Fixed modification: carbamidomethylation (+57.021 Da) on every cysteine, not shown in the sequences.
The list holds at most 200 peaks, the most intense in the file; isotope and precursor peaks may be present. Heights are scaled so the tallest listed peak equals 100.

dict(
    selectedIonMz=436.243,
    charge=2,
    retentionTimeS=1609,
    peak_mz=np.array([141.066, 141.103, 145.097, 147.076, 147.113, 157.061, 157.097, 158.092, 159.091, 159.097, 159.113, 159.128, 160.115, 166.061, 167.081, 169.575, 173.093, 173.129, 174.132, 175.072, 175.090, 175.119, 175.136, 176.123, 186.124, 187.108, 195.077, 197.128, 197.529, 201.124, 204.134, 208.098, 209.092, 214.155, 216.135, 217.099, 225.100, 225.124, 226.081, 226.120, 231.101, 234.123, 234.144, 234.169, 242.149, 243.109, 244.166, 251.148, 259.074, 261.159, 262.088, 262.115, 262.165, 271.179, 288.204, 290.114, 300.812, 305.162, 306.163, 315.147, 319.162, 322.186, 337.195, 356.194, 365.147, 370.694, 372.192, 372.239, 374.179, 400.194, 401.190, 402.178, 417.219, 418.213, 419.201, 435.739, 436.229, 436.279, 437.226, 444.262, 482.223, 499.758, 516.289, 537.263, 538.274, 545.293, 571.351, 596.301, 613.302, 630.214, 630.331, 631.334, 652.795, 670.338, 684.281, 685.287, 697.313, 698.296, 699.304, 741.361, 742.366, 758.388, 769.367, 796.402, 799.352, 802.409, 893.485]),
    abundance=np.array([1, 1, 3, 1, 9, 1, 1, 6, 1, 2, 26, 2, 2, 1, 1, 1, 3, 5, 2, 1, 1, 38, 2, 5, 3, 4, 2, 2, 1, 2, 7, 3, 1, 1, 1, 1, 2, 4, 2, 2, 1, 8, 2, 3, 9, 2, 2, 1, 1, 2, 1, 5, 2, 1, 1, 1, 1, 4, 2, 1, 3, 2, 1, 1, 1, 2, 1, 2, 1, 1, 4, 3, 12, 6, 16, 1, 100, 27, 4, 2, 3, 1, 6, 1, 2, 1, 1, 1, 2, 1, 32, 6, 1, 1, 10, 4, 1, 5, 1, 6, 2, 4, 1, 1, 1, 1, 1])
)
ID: LQNVGNAR
Posterior probability: 95%
Modified residues: none; Elemental formula: C35H62N14O12; Cleavages seen: 5 of 7; Source protein: Starch-binding domain-containing protein 1 (Stbd1, Q5FVN1); Location: 101-108
Fragment ions: 158.092 y1-NH3; 159.097 y1-NH3 M+1; 175.119 y1; 176.123 y1 M+1; 214.155 a2; 225.124 b2-NH3; 242.149 b2; 243.109 GNA internal; 356.194 b3; 400.194 y4-NH3; 417.219 y4; 516.289 y5; 613.302 y6-NH3; 630.331 y6; 631.334 y6 M+1; 741.361 y7-NH3; 742.366 y7-NH3 M+1; 758.388 y7

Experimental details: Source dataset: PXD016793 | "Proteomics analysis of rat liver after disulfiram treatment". The sample material stems from Rattus norvegicus. Sample details: strain: Sprague-Dawley; material: liver; treatment: disulfiram; dose: 100 mg/kg body weight; medium: standard diet; time: 12 weeks. The proteins underwent trypsin digestion. The measurements used Q Exactive as the mass spectrometer and HCD for fragmentation.